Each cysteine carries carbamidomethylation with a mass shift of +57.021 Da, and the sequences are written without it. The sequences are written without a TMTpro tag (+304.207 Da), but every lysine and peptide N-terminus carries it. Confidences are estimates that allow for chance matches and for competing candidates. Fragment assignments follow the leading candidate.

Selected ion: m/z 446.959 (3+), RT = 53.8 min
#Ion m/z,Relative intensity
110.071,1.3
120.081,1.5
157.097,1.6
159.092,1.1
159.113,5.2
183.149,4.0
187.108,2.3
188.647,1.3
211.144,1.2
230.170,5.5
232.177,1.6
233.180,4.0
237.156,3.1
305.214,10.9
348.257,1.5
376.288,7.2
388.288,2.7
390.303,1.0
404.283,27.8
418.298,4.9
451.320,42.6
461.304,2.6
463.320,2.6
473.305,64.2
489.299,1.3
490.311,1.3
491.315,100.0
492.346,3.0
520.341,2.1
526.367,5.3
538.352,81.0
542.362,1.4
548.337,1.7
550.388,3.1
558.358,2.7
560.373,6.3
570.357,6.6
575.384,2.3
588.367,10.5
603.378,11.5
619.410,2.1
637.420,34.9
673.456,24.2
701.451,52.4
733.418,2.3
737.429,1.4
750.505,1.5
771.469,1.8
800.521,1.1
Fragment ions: 451.32 [y1], 637.42 [y3], 603.38 [b3], 305.21 [intact tag], 418.30 [b1], 550.39 [y2], 575.38 [a3], 619.41 [y3-H2O], 771.47 [b5-H2O], 390.30 [a1]
Candidate: IGQVSVK
ID confidence: possible, 55%
Also possible: LGQVSVK (unlikely, 30%)
I/L variants: identical fragment masses.
Likely interfering peptide: VSPIVSK, charge 3, m/z 446.63; its peaks: 491.32 [b2], 538.35 [y2], 588.37 [b3], 701.45 [b4], 750.51 [y4], 800.52 [b5]

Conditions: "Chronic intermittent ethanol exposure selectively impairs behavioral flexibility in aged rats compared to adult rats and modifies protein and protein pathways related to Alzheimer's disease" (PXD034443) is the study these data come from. This one is from Rattus norvegicus. Sample details: material: hippocampus; time: aged (70 weeks old at start); tmt mix: ethanol gavage and water gavage rats; fraction: 15. Protease for the digest: trypsin. Run on Q Exactive HF.